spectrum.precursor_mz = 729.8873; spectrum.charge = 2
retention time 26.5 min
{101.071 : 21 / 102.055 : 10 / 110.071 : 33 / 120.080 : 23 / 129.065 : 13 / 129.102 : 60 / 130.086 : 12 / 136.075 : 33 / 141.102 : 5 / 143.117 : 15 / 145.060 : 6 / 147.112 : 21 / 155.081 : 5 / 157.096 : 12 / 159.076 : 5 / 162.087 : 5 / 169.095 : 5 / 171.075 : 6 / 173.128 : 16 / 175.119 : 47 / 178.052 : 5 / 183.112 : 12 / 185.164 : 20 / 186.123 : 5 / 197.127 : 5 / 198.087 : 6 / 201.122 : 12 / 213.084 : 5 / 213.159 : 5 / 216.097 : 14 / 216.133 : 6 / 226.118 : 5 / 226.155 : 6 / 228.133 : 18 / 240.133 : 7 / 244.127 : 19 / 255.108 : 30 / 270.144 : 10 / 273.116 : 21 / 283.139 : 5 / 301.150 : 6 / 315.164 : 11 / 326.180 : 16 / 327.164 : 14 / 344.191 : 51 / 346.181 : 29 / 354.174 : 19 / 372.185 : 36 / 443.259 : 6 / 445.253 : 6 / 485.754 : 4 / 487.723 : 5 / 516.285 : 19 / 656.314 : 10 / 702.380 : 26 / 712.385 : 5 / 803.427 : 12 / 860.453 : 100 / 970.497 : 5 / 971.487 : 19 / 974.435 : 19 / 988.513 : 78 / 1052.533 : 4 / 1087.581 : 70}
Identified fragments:
| m/z | ion |
|---|---|
| 175.119 | y1 +R |
| 346.181 | y3 +GN |
| 445.253 | y4 +V |
| 516.285 | y5 +A |
| 702.380 | y7 +SV |
| 803.427 | y8 +T |
| 860.453 | y9 +G |
| 988.513 | y10 +Q |
| 1087.581 | y11 +V |
| 129.065 | b2 +GA |
| 216.097 | b3 +S |
| 273.116 | b4 +G |
| 372.185 | b5 +V |
| 970.497 | y10-H2O |
| 971.487 | y10-NH3 |
| 485.754 | y10-H2O++ |
| 198.087 | b3-H2O |
| 255.108 | b4-H2O |
| 354.174 | b5-H2O |
| 101.071 | a2 |
| 344.191 | a5 |
| 129.102 | int(GV-CO) |
| 145.060 | int(SG) |
| 157.096 | int(GV) |
| 159.076 | int(AS) |
| 226.118 | int(SGV-H2O) |
| 228.133 | int(VQ) |
| 244.127 | int(SGV) |
| 315.164 | int(ASGV) |
Assignment: GASGVVQGTSVAVGNR
How sure: 0.99
Modifications: none
Elemental formula: C59H103N21O22
Calculated mass: 1457.7587 Da
Precursor mass error: +1.0 ppm
Intensity explained: 67%
Bonds covered: 12 of 15
From protein: P1B, P type ATPase (ATPase1-1B, B7FU10)
Species: Phaeodactylum tricornutum
Neutral mass: 1457.760 Da
Stretches of unproven order: G1-A2, S10-V11, G14-N15

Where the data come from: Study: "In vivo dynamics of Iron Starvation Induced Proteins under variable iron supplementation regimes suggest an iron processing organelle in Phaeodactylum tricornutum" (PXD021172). organism=Phaeodactylum tricornutum. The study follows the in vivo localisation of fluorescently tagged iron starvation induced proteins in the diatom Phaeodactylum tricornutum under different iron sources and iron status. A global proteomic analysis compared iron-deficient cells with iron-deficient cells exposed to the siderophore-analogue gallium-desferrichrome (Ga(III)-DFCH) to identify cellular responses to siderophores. Sample details: material: cells. Proteolytic enzyme: trypsin. Run on Q Exactive Plus.